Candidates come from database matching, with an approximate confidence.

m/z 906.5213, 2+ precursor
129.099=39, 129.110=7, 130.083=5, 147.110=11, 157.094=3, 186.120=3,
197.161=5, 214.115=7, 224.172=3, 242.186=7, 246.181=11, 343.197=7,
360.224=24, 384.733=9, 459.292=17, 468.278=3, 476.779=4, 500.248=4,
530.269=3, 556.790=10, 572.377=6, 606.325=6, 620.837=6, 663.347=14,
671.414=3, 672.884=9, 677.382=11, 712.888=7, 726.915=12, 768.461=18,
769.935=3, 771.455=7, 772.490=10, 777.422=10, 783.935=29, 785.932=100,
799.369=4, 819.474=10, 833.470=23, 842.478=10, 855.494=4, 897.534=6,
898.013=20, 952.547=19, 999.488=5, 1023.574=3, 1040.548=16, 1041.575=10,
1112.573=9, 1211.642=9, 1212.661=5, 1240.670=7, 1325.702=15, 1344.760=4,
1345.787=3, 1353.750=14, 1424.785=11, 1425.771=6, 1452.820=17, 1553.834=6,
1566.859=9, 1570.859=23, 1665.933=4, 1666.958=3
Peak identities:
246.181: y2
360.224: y3
459.292: y4
572.377: y5
772.490: y7
1344.760: y12
672.884: y12++
1570.859: y14
785.932: y14++
842.478: y15++
242.186: b2
468.278: b4
771.455: b6
1040.548: b9
1240.670: b11
620.837: b11++
1353.750: b12
677.382: b12++
1452.820: b13
726.915: b13++
1566.859: b14
783.935: b14++
1665.933: b15
833.470: b15++
343.197: y3-NH3
1023.574: y10-H2O
1553.834: y14-NH3
777.422: y14-NH3++
898.013: p-NH3++
530.269: int. PEFR
Call: KIPEFRPGDTVIVNVK
Match probability: 99%
PTMs: none
Theoretical neutral mass: 1811.0305 Da
Backbone bonds with an ion: 10 of 15
Protein match: Large ribosomal subunit protein bL19 (rplS, A0A3G8M4M1)
Residues whose order the peaks leave open: P3-E4, F5-R6, P7-D9, T10-V11

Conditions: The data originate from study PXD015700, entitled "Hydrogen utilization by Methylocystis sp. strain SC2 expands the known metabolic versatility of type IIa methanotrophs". The sample originates from Methylocystis hydrogenophila. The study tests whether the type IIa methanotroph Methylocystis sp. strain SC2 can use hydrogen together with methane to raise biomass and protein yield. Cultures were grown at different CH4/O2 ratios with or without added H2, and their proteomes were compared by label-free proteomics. Sample conditions: strain: SC2; material: cells. Protease for the digest: trypsin. Acquisition instrument: Q Exactive.